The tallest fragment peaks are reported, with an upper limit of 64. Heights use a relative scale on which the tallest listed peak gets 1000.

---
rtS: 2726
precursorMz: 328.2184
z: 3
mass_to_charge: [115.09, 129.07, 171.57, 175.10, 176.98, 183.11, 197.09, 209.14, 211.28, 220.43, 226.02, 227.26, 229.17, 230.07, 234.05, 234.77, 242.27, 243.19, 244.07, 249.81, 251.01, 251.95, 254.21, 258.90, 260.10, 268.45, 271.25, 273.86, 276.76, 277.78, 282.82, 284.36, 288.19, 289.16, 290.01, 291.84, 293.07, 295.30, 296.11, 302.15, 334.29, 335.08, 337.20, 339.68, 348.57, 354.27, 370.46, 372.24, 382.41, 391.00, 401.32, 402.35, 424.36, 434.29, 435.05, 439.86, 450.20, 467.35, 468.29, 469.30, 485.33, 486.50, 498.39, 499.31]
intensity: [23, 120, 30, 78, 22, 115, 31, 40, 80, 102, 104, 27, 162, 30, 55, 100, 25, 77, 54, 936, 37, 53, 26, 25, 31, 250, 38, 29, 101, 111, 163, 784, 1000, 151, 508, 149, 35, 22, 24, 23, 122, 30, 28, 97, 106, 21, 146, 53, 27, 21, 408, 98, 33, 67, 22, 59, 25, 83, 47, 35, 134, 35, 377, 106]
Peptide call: DKKLPILR, probability 0.99
Mass error: -0.1 ppm
Taxon: Schizosaccharomyces pombe
Precursor neutral mass: 981.633 Da
Residues whose order the peaks leave open: none
What each peak is: y1 175.10; y4 2+ 249.81; b5-H2O 2+ 282.82; y2 288.19; y7 3+ 290.01; b5 2+ 291.84; b6 2+ 348.57; y6 2+ 370.46; b3 372.24; y3 401.32; y3 isotope 402.35; b4-H2O 467.35; b4 485.33; b4 isotope 486.50; y4 498.39; y4 isotope 499.31

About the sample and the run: Biological source: Schizosaccharomyces pombe OY26. Experimental condition: strain: oy26; material: whole cell lysate; extract: in-gel digest with AspN. The protease here was Asp-N. Measured on LTQ Orbitrap Elite (CID). The fragment scans are low resolution (about ±0.5 m/z).